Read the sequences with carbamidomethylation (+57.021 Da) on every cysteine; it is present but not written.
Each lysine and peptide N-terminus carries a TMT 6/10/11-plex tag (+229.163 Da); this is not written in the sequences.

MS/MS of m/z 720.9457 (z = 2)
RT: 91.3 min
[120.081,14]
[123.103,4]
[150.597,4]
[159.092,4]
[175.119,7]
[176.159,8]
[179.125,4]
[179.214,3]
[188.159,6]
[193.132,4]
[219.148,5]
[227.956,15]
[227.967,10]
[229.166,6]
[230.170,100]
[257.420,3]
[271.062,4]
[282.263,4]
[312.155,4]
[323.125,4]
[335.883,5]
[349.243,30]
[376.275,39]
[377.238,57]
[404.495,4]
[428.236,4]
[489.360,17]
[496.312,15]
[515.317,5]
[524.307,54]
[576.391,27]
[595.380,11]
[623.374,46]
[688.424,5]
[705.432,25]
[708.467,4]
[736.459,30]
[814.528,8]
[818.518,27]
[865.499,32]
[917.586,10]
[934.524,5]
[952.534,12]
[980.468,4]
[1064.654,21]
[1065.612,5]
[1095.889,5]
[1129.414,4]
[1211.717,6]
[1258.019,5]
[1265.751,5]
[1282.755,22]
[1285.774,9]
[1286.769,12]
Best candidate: FFVLESLK, 99%
Theoretical neutral mass: 1439.8794 Da
Share of listed intensity explained: 74%
Backbone bonds with an ion: 7 of 7
Protein match: Citrate transport protein (sea, Q7KSQ0)
Neutral mass: 1439.877 Da
Residues whose order the peaks leave open: none
Fragment assignments:
- 376.275: y1 +K
- 489.360: y2 +L
- 576.391: y3 +S
- 705.432: y4 +E
- 818.518: y5 +L
- 917.586: y6 +V
- 1064.654: y7 +F
- 377.238: b1 +F
- 524.307: b2 +F
- 623.374: b3 +V
- 736.459: b4 +L
- 865.499: b5 +E
- 952.534: b6 +S
- 1065.612: b7 +L
- 934.524: b6-H2O
- 349.243: a1
- 496.312: a2
- 595.380: a3
- 708.467: a4
- 120.081: imm F
- 230.170: intact tag

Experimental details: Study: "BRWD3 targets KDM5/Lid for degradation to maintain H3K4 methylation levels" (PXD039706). The sample was sourced from Drosophila melanogaster. Conditions of this sample: material: embryos; time: 18-24 h after egg laying; extract: anti-HA immunoprecipitation; mixed conditions: BRWD3-HA IP and Oregon-R control IP, 3 replicates each. Protease: trypsin. Fragmentation was carried out by HCD, with Orbitrap Fusion as the instrument.